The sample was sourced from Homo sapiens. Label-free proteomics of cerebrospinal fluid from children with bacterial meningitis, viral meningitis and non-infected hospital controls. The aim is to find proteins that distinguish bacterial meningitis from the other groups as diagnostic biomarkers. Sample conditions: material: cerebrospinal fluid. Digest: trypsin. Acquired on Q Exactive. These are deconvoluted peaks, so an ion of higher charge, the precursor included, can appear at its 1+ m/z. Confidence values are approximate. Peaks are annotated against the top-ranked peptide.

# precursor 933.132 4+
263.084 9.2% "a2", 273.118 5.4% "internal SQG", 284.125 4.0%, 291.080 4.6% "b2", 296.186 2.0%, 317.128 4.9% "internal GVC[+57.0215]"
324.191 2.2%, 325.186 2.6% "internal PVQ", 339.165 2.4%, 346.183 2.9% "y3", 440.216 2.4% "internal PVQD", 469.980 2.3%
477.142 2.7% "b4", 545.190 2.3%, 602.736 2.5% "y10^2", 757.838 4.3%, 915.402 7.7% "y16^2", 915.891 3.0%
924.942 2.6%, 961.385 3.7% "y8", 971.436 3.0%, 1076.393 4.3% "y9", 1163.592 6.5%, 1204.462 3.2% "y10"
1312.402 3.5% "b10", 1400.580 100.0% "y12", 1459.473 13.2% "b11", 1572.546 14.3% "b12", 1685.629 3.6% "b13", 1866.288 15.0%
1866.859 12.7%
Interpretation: C[+39.9949]FEGC[+57.0215]EC[+57.0215]DDRFLLSQGVC[+57.0215]IPVQDC[+57.0215]GC[+57.0215]THNGR, uncertain, 40%
Precursor neutral mass: 3728.499 Da